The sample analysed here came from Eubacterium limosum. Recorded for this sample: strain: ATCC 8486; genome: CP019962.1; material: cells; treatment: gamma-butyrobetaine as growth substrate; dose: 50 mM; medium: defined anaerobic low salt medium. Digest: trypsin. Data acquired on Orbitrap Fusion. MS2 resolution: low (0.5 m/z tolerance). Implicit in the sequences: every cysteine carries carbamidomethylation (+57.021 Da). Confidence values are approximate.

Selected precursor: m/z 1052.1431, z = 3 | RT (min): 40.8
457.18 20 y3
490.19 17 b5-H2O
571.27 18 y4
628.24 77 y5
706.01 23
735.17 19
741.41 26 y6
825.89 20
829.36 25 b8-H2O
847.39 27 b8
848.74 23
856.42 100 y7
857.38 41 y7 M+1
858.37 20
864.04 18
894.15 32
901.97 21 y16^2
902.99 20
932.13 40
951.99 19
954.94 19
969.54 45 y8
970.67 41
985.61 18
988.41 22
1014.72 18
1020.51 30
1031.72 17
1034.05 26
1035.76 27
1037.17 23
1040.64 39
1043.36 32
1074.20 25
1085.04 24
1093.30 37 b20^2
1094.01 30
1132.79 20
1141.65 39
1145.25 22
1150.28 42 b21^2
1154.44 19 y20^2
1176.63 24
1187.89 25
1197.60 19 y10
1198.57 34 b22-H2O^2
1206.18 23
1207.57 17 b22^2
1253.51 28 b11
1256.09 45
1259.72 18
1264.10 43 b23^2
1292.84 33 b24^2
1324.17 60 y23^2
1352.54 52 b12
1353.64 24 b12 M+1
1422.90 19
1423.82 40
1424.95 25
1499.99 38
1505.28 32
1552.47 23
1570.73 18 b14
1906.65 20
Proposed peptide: TYGDAPEIDCMVFANSGEEVLDIGNFYK 0.90
Modified residues: only the fixed ones | Formula: C139H204N32O48S2 | Share of listed intensity explained: 45% | Backbone bonds with an ion: 12 of 27 | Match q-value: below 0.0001 | Residues whose order the peaks leave open: T1-A5, P6-I8, D9-M11, F13-A14, N15-E18, E19-V20, F26-K28